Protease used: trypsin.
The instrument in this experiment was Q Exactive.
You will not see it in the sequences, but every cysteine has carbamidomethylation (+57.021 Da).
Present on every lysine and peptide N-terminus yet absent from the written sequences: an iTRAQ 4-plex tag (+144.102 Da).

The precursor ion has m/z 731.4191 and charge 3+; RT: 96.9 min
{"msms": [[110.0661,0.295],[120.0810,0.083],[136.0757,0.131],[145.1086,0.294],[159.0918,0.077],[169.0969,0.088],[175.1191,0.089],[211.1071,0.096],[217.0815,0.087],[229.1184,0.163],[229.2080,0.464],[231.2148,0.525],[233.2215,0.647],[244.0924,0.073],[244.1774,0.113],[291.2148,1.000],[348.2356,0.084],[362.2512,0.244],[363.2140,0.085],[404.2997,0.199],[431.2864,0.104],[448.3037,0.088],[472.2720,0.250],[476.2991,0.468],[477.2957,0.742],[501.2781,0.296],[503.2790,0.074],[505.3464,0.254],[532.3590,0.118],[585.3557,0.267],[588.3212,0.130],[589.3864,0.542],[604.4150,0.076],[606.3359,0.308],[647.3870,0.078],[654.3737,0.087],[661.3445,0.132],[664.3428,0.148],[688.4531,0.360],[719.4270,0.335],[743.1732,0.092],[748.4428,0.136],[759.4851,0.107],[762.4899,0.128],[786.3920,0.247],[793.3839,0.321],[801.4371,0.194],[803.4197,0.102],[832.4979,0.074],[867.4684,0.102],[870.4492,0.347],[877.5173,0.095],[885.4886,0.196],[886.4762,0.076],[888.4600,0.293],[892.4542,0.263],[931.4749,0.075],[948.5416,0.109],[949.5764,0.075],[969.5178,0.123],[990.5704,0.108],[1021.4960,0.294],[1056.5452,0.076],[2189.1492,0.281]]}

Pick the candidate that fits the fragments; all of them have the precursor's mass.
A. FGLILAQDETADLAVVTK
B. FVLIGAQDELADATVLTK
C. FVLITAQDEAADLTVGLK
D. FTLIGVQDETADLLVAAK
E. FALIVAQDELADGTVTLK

Answer: E

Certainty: 99%
Peak labels: y1 = 291.2148 | b4 = 589.3864 | b3 = 476.2991 | b5 = 688.4531 | tag ion = 145.1086 | y3 = 505.3464 | y2 = 404.2997 | y6 = 762.4899 | y8 = 948.5416 | b6 = 759.4851 | y7 = 877.5173 | a3 = 448.3037 | b2 = 363.2140 | immonium F = 120.0810 | y4 = 604.4150 | int(ADG) = 244.0924
Probably mixed in: AVGEYEVEVALHTDAVAK, charge 3, m/z 730.39; its peaks: y2 = 362.2512 | b4 = 501.2781 | y4 = 532.3590 | y5 = 647.3870 | b5 = 664.3428 | b6 = 793.3839 | y7 = 885.4886 | b7 = 892.4542 | b8 = 1021.4960